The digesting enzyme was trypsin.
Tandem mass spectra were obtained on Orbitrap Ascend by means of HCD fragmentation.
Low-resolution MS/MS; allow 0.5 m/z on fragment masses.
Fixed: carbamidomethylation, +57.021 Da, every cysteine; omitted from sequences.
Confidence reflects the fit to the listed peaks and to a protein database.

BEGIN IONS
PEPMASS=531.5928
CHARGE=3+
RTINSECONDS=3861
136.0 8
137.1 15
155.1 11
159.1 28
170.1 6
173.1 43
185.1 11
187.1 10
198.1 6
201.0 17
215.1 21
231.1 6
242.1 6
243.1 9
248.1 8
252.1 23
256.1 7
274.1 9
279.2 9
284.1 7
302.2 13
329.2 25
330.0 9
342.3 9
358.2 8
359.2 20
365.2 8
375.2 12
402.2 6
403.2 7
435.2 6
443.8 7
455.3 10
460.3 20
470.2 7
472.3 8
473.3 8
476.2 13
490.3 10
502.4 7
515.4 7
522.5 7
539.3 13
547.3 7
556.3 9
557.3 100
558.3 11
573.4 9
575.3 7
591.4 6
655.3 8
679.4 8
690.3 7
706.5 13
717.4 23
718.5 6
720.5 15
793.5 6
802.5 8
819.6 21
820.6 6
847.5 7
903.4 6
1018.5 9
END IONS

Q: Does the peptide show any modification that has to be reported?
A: Yes, modified as follows: a heavy SILAC label on K13.

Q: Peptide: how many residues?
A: Residues: 13.

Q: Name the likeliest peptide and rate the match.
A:
1) SIQFVDWCPTGFK(+8) (secure)

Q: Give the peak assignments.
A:
* 137.1 = y1-H2O
* 155.1 = y1
* 159.1 = immonium W
* 173.1 = a2
* 201.0 = b2
* 279.2 = y5^2
* 284.1 = y2-H2O
* 302.2 = y2
* 329.2 = b3
* 342.3 = y3-NH3
* 359.2 = y3
* 460.3 = y4
* 476.2 = b4
* 539.3 = y5-H2O
* 547.3 = a5
* 557.3 = y5
* 575.3 = b5
* 690.3 = b6
* 717.4 = y6
* 718.5 = y6 iso1
* 903.4 = y7
* 1018.5 = y8

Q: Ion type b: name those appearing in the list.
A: b2, b3, b4, b5 and b6.

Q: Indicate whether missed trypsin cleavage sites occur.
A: None were missed.